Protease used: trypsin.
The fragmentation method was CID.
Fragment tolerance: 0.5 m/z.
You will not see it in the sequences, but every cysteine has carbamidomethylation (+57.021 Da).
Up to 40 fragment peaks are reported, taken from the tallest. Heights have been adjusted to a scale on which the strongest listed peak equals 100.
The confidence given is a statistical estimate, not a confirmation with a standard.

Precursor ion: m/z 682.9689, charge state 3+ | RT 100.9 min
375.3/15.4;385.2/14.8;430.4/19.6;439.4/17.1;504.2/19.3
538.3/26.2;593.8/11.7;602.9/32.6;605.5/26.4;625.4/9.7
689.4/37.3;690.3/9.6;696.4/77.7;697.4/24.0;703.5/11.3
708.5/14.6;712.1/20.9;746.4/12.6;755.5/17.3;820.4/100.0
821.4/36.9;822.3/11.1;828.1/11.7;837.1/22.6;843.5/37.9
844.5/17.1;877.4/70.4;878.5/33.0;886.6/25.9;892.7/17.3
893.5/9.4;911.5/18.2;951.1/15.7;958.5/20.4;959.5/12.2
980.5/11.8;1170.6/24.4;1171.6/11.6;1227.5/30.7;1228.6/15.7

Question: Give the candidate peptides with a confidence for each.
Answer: RMSEQGMGPDDFASYVEK
Reliability: 99%

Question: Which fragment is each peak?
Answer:
mz,ion
375.3,y3
538.3,y4
625.4,y5
696.4,y6
843.5,y7
958.5,y8
1170.6,y10
1227.5,y11
708.5,y13^2+
504.2,b4
689.4,b6
820.4,b7
877.4,b8
439.4,b8^2+
602.9,b11^2+
712.1,b13^2+
755.5,b14^2+
886.6,b16^2+
951.1,b17^2+
605.5,y11-18^2+
593.8,b11-18^2+
746.4,b14-18^2+
828.1,b15-18^2+ or y15-18^2+
837.1,y15^2+ or b15^2+
690.3,b6 isotope
697.4,y6 isotope
821.4,b7 isotope
844.5,y7 isotope
878.5,b8 isotope
959.5,y8 isotope
1171.6,y10 isotope
1228.6,y11 isotope

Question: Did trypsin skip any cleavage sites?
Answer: 1 skipped, after R1.

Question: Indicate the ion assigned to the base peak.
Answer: m/z 820.4 is labelled b7, which refers to the first 7 residues (RMSEQGM), charge 1+.